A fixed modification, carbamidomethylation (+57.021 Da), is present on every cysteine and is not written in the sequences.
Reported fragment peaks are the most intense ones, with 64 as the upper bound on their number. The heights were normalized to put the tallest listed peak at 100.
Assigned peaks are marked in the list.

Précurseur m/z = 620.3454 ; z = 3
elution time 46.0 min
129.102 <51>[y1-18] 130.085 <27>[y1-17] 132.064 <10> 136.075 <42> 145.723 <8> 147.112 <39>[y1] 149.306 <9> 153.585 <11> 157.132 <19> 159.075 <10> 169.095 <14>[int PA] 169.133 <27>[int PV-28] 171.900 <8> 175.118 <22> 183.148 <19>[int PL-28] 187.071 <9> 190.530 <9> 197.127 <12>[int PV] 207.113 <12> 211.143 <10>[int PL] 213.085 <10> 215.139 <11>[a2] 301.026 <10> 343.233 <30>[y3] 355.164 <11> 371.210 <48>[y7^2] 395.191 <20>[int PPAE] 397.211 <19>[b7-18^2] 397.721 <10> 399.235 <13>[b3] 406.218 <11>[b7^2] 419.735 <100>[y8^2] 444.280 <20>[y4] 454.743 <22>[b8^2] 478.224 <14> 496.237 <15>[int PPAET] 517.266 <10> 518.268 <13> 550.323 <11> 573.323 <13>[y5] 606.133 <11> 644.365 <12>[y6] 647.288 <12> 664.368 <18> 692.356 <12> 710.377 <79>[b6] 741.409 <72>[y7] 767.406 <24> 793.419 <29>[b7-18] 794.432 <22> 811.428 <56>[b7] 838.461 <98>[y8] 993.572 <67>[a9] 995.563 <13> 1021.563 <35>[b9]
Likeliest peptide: LERPVDTPLPPAETPVK - very strong, 99%
Modifications: none; Calculated mass: 1858.0200 Da; Mass error: -3.0 ppm; Matched intensity: 72%; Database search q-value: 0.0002; Protein: Putative general secretion pathway protein D (NITMOv2_4575, A0A0K2GJ26); Protein positions: 549-565; Neutral mass: 1858.014 Da; Order taken from the database: L1-R3, P4-D6, P15-V16

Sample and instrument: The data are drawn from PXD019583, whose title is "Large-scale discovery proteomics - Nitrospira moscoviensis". The sample material stems from Nitrospira moscoviensis. Soluble proteins: bead/sonication lysis, TCA precipitation, urea, DTT/IAM, trypsin, high pH RP fractionation (8 fractions). Membranes: French press, ultracentrifugation, DDM solubilisation, LysC/trypsin/chymotrypsin digests, Oasis HLB. Nano-LC DDA on Q Exactive Plus, duplicate injections. Recorded for this sample: run type: fraction series; strain: M-1; genome: NZ_CP011801.1; material: cells; medium: NOB mineral salts medium with nitrite; setting: membrane bioreactor, steady state; extract: soluble protein fraction, high pH reversed-phase fractionated; fraction: high pH fraction 3. Digestion: trypsin.